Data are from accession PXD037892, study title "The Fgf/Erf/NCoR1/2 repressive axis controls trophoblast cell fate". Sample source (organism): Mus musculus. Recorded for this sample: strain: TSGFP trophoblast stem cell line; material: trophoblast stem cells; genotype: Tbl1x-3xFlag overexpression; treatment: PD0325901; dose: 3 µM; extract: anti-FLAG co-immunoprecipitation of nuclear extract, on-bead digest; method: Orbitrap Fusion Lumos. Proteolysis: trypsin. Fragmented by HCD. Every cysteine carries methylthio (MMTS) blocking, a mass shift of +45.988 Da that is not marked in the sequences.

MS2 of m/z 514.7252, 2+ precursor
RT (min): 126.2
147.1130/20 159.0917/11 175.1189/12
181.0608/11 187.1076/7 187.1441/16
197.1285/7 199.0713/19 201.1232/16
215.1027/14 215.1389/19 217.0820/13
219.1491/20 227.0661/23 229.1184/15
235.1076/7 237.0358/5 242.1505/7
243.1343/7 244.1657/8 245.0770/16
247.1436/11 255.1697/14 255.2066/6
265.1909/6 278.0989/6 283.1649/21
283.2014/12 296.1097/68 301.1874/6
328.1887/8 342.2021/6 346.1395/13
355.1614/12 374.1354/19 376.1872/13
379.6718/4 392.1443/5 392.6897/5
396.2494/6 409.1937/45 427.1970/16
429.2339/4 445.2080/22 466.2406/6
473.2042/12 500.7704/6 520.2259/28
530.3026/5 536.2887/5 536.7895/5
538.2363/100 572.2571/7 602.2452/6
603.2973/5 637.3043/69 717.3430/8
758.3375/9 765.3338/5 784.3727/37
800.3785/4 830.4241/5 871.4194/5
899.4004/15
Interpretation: EDFVEICK (almost certain, 99%)
PTMs: only the fixed ones; Formula: C44H69N9O15S2; Mass error: +0.4 ppm; Bond coverage: 7 of 7; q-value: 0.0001; Protein match: Multiple myeloma tumor-associated protein 2 homolog (Mmtag2, Q99LX5); Position in protein: 97-104; Species: Mus musculus; Measured neutral mass: 1027.436 Da
Explained peaks:
* 538.2363 = y4
* 637.3043 = y5
* 296.1097 = y2
* 409.1937 = y3
* 784.3727 = y6
* 520.2259 = y4-H2O
* 227.0661 = b2-H2O
* 147.1130 = y1
* 219.1491 = internal FV-CO
* 374.1354 = b3-H2O
* 215.1389 = internal EI-CO
* 245.0770 = b2
* 201.1232 = internal VE-CO
* 229.1184 = internal VE
* 899.4004 = y7
* 376.1872 = internal FVE
* 217.0820 = a2
* 473.2042 = b4-H2O
* 247.1436 = internal FV
* 243.1343 = internal EI
* 342.2021 = internal VEI
* 278.0989 = y2-H2O
* 602.2452 = b5-H2O
* 392.6897 = y6++
* 392.1443 = b3